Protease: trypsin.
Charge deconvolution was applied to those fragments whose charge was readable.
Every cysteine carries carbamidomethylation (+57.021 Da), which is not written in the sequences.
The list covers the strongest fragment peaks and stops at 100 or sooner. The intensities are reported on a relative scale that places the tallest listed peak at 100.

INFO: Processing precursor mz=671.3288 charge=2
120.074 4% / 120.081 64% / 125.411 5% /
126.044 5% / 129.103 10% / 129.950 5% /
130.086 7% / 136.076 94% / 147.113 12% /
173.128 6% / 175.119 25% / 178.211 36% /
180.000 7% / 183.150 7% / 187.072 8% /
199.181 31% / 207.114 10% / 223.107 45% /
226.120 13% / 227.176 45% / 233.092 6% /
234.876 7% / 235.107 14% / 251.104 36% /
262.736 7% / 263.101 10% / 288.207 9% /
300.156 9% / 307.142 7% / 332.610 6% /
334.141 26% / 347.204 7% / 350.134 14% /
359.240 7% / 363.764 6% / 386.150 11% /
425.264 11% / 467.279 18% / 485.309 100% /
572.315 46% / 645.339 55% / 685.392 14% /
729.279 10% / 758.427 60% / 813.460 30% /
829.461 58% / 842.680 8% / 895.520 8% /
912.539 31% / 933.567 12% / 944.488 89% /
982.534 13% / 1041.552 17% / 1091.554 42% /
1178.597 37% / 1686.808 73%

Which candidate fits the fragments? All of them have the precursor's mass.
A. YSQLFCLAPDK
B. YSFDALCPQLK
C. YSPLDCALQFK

B; YSFDALCPQLK. The counts of b and y ions that match are 4 for A, 9 for B and 4 for C.

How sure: confident
Assignments: {"y4": 485.309, "immonium Y": 136.076, "y8": 944.488, "immonium F": 120.081, "y6": 758.427, "y7": 829.461, "y5": 645.339, "a2": 223.107, "y9": 1091.554, "y10": 1178.597, "b2": 251.104, "int(FDA)": 334.141, "int(SFD)": 350.134, "int(SF)": 235.107, "int(PQ)": 226.120, "y1": 147.113, "int(CPQ)": 386.150, "y1-H2O": 129.103, "int(SF-CO)": 207.114, "int(FD)": 263.101, "int(DAL)": 300.156, "int(DA)": 187.072, "y1-NH3": 130.086, "b2-H2O": 233.092}